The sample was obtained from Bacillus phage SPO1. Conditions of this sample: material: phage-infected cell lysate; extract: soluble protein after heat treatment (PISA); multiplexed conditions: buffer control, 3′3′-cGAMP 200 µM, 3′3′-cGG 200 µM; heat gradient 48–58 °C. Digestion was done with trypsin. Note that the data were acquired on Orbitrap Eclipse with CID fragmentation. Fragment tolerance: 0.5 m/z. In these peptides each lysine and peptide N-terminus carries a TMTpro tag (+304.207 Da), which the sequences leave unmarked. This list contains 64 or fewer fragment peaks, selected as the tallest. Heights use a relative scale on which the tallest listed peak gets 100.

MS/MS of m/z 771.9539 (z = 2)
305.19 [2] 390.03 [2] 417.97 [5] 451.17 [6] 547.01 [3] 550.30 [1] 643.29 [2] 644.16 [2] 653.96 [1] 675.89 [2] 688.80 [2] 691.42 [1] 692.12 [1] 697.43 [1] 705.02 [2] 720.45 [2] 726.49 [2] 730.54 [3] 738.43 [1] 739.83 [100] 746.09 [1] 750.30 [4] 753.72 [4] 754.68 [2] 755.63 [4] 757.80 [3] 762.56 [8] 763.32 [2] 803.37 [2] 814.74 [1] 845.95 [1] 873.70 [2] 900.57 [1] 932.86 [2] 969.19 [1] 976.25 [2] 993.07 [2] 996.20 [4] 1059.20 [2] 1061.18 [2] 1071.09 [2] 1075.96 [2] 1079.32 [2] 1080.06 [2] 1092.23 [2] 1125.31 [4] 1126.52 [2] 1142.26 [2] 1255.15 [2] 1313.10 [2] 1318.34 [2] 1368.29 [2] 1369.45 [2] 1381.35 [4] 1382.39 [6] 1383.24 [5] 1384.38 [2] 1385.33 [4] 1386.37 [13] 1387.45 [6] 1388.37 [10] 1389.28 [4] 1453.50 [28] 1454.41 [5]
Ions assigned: 451.17 (y1) | 996.20 (y6) | 1125.31 (y7) | 417.97 (b1) | 547.01 (b2) | 390.03 (a1) | 762.56 (parent-H2O++)
Proposed peptides:
1. IEEGLM(+15.99)VK [fairly confident, 90%]
Mods: oxidation on M6; Chemical formula: C56[13C]14H121N11[15N]4O20S; Monoisotopic mass: 1541.8984 Da; Precursor error: -3.3 ppm; Share of listed intensity explained: 10%; Backbone bonds with an ion: 3 of 7; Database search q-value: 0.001; Observed mass: 1541.893 Da; Order not fixed by the main ion series: E3-V7